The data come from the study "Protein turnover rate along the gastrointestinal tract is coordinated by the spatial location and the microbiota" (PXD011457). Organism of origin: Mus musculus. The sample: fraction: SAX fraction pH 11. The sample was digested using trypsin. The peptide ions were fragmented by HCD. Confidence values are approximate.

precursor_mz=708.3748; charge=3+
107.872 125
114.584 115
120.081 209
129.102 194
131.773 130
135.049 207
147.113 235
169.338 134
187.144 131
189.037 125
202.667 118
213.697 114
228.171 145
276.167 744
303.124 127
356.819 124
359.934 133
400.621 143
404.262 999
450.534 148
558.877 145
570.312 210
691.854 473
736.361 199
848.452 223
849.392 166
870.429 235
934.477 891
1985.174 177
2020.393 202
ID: AAIGDTLVQDIRYSTDTRK
Estimated confidence: fairly confident
Modifications: none; Formula: C90H151N27O32; Calculated mass: 2122.1018 Da; Precursor mass error: +0.3 ppm; Explained intensity: 49%; Bonds covered: 7 of 18; Protein match: Phenazine biosynthesis-like domain-containing protein 1 (Pbld1, Q9DCG6); Protein positions: 142-160; Species: Mus musculus; Order taken from the database: A1-I3, G4-D5, T6-V8, Q9-D10, I11-R12, Y13-D16, T17-R18
Fragment ions: 129.102: y1-H2O, 147.113: y1, 228.171: a3, 404.262: y3, 570.312: y9²⁺, 691.854: y11²⁺, 848.452: y14²⁺, 870.429: y7, 934.477: y16²⁺